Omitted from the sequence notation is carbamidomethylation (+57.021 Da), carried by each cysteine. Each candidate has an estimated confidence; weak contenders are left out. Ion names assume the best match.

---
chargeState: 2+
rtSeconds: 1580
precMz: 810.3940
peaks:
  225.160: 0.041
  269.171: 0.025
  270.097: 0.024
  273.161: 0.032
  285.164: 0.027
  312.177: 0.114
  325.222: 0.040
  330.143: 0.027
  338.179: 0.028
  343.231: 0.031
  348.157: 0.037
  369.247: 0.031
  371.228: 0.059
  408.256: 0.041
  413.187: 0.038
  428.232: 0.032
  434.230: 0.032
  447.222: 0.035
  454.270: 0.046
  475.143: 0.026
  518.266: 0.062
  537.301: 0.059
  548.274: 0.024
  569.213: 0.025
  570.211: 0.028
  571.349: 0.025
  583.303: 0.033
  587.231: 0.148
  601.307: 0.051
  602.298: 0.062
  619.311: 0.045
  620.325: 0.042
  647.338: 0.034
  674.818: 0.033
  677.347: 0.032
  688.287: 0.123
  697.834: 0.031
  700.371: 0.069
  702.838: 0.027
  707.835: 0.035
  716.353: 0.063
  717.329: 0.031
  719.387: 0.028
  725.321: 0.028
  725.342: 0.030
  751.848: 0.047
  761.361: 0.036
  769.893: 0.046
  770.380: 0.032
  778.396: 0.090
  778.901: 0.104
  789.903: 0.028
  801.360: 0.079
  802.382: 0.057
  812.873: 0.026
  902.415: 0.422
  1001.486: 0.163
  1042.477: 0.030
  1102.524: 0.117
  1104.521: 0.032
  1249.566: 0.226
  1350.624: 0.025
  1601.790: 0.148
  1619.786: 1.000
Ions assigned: y2 (312.177); y4 (587.231); y5 (688.287); y6 (801.360); y7 (902.415); y8 (1001.486); y9 (1102.524); y10 (1249.566); y11 2+ (674.818); y12 2+ (725.342); b4 (371.228); b5 (518.266); b6 (619.311); y4-NH3 (570.211); y13-H2O 2+ (751.848); b6-H2O (601.307); b7-H2O (700.371); a4 (343.231); precursor-CH4SO 2+ (778.396); precursor (1619.786); int TVM[Oxidation] (348.157); precursor-CH4SO 2+ isotope (778.901)
Plausible peptides:
- VATVM[Oxidation]TVTLTCDHR | 99%
Modified residues: oxidation on M5
Chemical formula: C66H114N20O23S2
Monoisotopic mass: 1618.7807 Da
Share of listed intensity explained: 66%
Bonds covered: 10 of 13
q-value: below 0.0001
Measured neutral mass: 1618.773 Da

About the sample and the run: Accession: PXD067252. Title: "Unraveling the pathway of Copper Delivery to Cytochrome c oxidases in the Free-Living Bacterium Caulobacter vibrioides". Source organism: Caulobacter vibrioides NA1000. Experimental condition: strain: NA1000; material: whole cells. Protease: trypsin. Measurements were performed with timsTOF Pro as the instrument.